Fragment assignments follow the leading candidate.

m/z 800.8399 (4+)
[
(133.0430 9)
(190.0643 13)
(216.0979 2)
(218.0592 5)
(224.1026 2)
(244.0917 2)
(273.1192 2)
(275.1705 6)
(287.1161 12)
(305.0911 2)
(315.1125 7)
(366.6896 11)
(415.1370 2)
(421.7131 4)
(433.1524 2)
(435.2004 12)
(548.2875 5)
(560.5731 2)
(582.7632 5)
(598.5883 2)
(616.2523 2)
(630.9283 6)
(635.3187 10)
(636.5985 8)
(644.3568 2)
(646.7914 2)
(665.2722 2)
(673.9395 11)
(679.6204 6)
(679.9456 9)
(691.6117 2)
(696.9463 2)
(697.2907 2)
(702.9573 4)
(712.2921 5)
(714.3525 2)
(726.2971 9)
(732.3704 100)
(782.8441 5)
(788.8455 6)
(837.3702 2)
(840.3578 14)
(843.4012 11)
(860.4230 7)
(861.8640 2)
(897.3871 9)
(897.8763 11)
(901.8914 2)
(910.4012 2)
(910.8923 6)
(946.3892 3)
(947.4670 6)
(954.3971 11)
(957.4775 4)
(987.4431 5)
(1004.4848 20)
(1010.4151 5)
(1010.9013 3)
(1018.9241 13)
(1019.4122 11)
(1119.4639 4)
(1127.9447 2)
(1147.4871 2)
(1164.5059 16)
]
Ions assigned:
| m/z | ion |
|---|---|
| 275.1705 | y3 +GAK |
| 435.2004 | y4 +C(cam) |
| 548.2875 | y5 +L |
| 635.3187 | y6 +S |
| 732.3704 | y7 +P |
| 366.6896 | y7^2 |
| 860.4230 | y8 +Q |
| 947.4670 | y9 +S |
| 1004.4848 | y10 +G |
| 1164.5059 | y11 +C(cam) |
| 582.7632 | y11^2 |
| 218.0592 | b1 +(cam)-C(cam) |
| 315.1125 | b2 +P |
| 616.2523 | b5 +PGF |
| 1119.4639 | b9 |
| 726.2971 | b12^2 +TAC(cam) |
| 782.8441 | b13^2 +I |
| 840.3578 | b14^2 +D |
| 560.5731 | b14^3 |
| 897.3871 | b15^2 +N |
| 598.5883 | b15^3 |
| 954.3971 | b16^2 +N |
| 636.5985 | b16^3 |
| 1018.9241 | b17^2 +E |
| 679.6204 | b17^3 |
| 714.3525 | y7-18 |
| 843.4012 | y8-17 |
| 421.7131 | y8-18^2 |
| 987.4431 | y10-17 |
| 1147.4871 | y11-17 |
| 946.3892 | y17-18^2 |
| 1010.4151 | b17-17^2 |
| 190.0643 | a1 |
| 287.1161 | a2 |
| 216.0979 | int(SQ) |
| 244.0917 | int(NE) |
| 273.1192 | int(GSQ) |
| 305.0911 | int(C(cam)GS) |
| 433.1524 | int(C(cam)GSQ) |
| 133.0430 | C(cam) immonium |
Best hit: (cam)-C(cam)PPGFTQHHTAC(cam)IDNNEC(cam)GSQPSLC(cam)GAK
ID confidence: 90%
Alternatives: none
Modified residues: carbamidomethylation on the N-terminus, carbamidomethylation on C1, carbamidomethylation on C12, carbamidomethylation on C18 and carbamidomethylation on C25; Molecular formula: C129H198N42O46S4; Theoretical neutral mass: 3199.3328 Da; Share of listed intensity explained: 78%; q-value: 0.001; From protein: Fibrillin-2 (FBN2, P35556); Location: 2558-2585; Residues whose order the peaks leave open: P3-F5, T6-H9, T10-C12, G26-K28

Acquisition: The sample was sourced from Homo sapiens. The proteins had been digested by trypsin. Instrument: Q Exactive; fragmentation: HCD.